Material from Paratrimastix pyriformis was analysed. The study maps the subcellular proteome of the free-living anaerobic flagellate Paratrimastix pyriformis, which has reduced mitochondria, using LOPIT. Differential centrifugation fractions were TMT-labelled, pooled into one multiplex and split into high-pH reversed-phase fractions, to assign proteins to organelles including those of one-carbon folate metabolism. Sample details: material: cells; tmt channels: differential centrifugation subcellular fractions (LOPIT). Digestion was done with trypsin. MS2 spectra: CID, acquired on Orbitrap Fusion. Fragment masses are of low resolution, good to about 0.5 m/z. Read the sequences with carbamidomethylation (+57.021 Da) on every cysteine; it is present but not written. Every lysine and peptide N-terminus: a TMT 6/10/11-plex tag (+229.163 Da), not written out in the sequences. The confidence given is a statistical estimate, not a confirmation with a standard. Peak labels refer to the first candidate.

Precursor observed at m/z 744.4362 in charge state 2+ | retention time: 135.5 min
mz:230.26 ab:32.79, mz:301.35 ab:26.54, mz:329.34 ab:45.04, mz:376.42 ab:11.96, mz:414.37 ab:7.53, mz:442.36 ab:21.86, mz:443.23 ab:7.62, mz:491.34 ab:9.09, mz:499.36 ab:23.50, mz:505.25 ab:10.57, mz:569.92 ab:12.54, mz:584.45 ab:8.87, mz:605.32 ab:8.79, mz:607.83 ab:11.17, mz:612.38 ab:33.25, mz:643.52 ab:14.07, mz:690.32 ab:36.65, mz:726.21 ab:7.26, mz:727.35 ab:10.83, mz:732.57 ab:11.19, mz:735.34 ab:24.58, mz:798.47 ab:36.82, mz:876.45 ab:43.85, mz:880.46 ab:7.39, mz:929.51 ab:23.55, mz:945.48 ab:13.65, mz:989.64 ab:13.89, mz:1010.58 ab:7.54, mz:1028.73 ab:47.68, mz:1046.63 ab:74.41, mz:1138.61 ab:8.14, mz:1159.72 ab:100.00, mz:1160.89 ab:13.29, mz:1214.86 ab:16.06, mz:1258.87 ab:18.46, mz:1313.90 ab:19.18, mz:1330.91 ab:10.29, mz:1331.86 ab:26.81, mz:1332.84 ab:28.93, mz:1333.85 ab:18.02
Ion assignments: [(1159.72, "y10"), (1046.63, "y9"), (1028.73, "b8"), (329.34, "b1"), (876.45, "y7"), (798.47, "b6"), (690.32, "y5"), (612.38, "b4"), (301.35, "a1"), (735.34, "precursor-H2O++"), (929.51, "b7"), (499.36, "b3"), (442.36, "b2"), (1313.90, "b10"), (1214.86, "b9"), (989.64, "y8"), (1160.89, "y10 isotope"), (584.45, "a4"), (1010.58, "b8-H2O"), (414.37, "a2")]
Putative peptide: VIGIGEMVWVR
Probability correct: 99%
Mods: only the fixed ones
Elemental formula: C66[13C]4H115N16[15N]O16S
Calculated mass: 1486.8533 Da
Share of listed intensity explained: 69%
Backbone bonds with an ion: 9 of 10
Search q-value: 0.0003
Taxon: Paratrimastix pyriformis
Residues the ladder does not order: G5-E6